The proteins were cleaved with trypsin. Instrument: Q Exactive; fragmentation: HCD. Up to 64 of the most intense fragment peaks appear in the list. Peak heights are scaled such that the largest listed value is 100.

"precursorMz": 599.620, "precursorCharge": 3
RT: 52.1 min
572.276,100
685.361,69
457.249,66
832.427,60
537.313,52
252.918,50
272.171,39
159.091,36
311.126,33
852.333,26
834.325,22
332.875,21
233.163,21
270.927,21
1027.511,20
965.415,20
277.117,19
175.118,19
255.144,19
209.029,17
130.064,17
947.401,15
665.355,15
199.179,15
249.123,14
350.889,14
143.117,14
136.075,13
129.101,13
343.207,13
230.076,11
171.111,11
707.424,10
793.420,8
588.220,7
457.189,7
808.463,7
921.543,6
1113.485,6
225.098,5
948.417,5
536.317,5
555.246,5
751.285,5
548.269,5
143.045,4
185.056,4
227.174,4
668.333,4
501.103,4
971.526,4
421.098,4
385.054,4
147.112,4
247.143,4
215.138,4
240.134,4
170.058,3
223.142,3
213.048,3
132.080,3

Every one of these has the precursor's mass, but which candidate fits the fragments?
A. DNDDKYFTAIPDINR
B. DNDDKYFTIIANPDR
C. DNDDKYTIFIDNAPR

Pick C, DNDDKYTIFIDNAPR. Count of matched b and y ions: 4 for A, 6 for B and 12 for C.

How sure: 0.99
Peak identities:
| m/z | ion |
|---|---|
| 136.075 | imm Y |
| 175.118 | y1 |
| 213.048 | b2-NH3 |
| 215.138 | int TI |
| 230.076 | b2 |
| 255.144 | y2-NH3 |
| 272.171 | y2 |
| 343.207 | y3 |
| 457.249 | y4 |
| 555.246 | y5-NH3 |
| 572.276 | y5 |
| 588.220 | b5 |
| 668.333 | y6-NH3 |
| 685.361 | y6 |
| 751.285 | b6 |
| 832.427 | y7 |
| 834.325 | b7-H2O |
| 852.333 | b7 |
| 947.401 | b8-H2O |
| 965.415 | b8 |
Another precursor seems to contribute: VASFQETLFR [z=2] - b2 171.111, y4 536.317, y5 665.355, y6 793.420, y8 1027.511